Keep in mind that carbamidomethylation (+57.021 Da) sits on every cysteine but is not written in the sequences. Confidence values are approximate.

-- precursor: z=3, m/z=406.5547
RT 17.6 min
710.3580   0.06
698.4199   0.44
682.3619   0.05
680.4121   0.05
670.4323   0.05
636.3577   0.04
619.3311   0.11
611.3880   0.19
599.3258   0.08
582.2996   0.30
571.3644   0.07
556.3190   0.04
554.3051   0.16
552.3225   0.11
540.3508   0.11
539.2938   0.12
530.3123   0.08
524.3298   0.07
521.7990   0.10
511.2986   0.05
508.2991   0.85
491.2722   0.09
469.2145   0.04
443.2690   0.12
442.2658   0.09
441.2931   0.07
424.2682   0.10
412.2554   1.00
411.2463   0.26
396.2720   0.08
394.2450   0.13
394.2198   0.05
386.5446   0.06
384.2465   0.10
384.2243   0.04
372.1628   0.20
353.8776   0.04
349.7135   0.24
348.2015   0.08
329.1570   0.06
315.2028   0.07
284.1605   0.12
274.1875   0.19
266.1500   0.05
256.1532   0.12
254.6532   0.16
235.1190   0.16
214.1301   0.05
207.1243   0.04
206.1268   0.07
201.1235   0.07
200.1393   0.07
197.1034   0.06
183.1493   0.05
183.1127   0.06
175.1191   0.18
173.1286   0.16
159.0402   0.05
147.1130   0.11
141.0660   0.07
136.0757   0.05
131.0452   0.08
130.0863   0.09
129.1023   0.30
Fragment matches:
- 131.0452: a1
- 159.0402: b1
- 175.1191: y1
- 206.1268: y3^2
- 254.6532: y4^2
- 274.1875: y2
- 353.8776: y9^3
- 372.1628: b3
- 394.2198: y3-NH3
- 411.2463: y3
- 424.2682: int GRPL
- 469.2145: b4
- 491.2722: y4-NH3
- 508.2991: y4
- 521.7990: y9-NH3^2
- 530.3123: y9^2
- 554.3051: a5
- 582.2996: b5
- 619.3311: y5-NH3
- 636.3577: y5
- 682.3619: a6
- 710.3580: b6
Suggested sequence: [Carbamyl]-DGRPLQPHVR
Estimated probability: 0.99
Other possibilities: n/a
Elemental formula: C51H84N20O15
Monoisotopic mass: 1216.6425 Da
Precursor error: -0.2 ppm
Share of listed intensity explained: 39%
Backbone bonds with an ion: 8 of 9
Protein match: Echinoderm microtubule-associated protein-like 4 (EML4, Q9HC35)
Position in protein: 335-344
Organism: Homo sapiens
Observed mass: 1216.642 Da

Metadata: Organism of origin: Homo sapiens. Recorded for this sample: clinical group: histologically normal; time: adult; material: CD4+ T cells; extract: basic reversed-phase peptide fractionation; method: basic reversed-phase fractionation, LTQ Orbitrap Elite; fraction: 22. The protease used was trypsin. How were the ions fragmented? By HCD.